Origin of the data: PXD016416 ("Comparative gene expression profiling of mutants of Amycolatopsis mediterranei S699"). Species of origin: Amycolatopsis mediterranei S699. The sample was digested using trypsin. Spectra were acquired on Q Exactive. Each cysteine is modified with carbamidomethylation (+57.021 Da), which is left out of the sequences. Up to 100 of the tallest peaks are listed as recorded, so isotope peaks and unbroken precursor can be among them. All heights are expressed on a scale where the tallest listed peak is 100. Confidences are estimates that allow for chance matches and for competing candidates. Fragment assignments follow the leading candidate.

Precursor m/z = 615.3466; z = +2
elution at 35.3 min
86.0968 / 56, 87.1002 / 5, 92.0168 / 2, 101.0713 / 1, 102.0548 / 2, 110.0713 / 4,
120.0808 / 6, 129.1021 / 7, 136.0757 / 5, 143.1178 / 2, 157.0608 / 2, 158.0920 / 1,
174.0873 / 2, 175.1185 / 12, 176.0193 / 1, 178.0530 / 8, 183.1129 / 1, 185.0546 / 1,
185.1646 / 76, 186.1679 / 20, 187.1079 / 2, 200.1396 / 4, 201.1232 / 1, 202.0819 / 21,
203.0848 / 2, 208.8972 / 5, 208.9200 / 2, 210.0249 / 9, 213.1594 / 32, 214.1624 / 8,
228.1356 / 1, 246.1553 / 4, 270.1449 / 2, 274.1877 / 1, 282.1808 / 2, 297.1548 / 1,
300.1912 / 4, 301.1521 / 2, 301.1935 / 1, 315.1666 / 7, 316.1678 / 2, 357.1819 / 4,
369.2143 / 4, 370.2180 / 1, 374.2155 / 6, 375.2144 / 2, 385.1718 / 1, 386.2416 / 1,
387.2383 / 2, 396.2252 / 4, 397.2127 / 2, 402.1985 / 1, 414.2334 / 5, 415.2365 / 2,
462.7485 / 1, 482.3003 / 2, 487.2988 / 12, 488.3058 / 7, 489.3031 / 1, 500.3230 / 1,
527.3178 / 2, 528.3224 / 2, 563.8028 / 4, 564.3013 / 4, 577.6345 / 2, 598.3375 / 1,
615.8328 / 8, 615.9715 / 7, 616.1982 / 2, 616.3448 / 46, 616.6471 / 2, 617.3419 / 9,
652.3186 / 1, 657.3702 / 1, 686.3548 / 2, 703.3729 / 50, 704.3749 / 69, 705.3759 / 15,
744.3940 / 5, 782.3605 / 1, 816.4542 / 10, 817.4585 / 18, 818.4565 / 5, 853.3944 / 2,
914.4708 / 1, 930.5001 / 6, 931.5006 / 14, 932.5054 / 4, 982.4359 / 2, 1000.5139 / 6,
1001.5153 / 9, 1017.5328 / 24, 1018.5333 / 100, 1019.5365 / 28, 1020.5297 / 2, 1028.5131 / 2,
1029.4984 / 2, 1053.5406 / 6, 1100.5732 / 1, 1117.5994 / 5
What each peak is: 175.1185 y1+ +R, 246.1553 y2+ +A, 374.2155 y3+ +Q, 487.2988 y4+ +I, 703.3729 y6+ +SE, 816.4542 y7+ +I, 930.5001 y8+ +N, 1017.5328 y9+ +S, 213.1594 b2+ +LV, 300.1912 b3+ +S, 414.2334 b4+ +N, 527.3178 b5+ +I, 158.0920 y1-NH3+, 1000.5139 y9-NH3+, 282.1808 b3-H2O+, 396.2252 b4-H2O+, 185.1646 a2+, 386.2416 a4+, 174.0873 SN-CO internal, 183.1129 IS-H2O internal, 187.1079 VS internal, 200.1396 NI-CO internal, 201.1232 IS internal, 202.0819 SN internal, 228.1356 NI internal, 297.1548 SNI-H2O internal, 301.1521 VSN internal, 315.1666 SNI internal, 402.1985 SNIS internal, 86.0968 immonium L/I, 101.0713 immonium Q, 102.0548 immonium E, 87.1002 immonium L/I iso1, 186.1679 a2+ iso1, 203.0848 SN internal iso1, 214.1624 b2+ iso1, 301.1935 b3+ iso1, 316.1678 SNI internal iso1, 415.2365 b4+ iso1, 488.3058 y4+ iso1
ID: LVSNISEIQAR
P(correct): 99%
Modifications: none | Formula: C52H92N16O18 | Calculated mass: 1228.6776 Da | Precursor mass error: +0.9 ppm | Bond coverage: 8 of 10 | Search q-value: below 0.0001 | Organism: Amycolatopsis mediterranei | Residues whose order the peaks leave open: L1-V2, S6-E7